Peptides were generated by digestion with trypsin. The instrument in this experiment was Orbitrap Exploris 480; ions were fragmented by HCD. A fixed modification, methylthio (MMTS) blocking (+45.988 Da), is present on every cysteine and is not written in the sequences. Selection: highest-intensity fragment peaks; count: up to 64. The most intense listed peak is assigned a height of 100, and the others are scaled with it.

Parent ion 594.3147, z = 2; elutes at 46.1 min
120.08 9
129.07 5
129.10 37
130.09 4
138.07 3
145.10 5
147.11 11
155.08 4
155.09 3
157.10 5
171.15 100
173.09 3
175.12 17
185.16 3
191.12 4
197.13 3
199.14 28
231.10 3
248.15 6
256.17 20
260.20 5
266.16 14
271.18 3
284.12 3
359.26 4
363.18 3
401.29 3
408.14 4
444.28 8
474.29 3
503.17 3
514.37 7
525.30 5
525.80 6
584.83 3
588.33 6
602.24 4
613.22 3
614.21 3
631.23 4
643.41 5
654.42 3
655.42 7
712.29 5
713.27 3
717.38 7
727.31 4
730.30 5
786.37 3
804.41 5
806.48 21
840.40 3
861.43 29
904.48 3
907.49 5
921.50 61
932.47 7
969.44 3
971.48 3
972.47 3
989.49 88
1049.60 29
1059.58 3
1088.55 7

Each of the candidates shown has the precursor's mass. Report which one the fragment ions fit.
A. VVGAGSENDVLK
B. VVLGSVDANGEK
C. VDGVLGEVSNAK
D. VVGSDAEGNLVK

A.

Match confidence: confident
Fragment ions: 129.07 -> int(GA), 129.10 -> y1-H2O, 130.09 -> y1-NH3, 147.11 -> y1, 157.10 -> int(VG), 171.15 -> a2, 199.14 -> b2, 256.17 -> b3, 260.20 -> y2, 359.26 -> y3, 474.29 -> y4, 588.33 -> y5, 717.38 -> y6, 804.41 -> y7, 861.43 -> y8, 932.47 -> y9, 971.48 -> y10-H2O, 972.47 -> y10-NH3, 989.49 -> y10, 1088.55 -> y11
Probable co-eluting peptide: HKDYEIIIR (2+, m/z 593.83): 175.12 -> y1, 266.16 -> b2, 401.29 -> y3, 514.37 -> y4, 643.41 -> y5, 786.37 -> b6, 806.48 -> y6, 921.50 -> y7, 1049.60 -> y8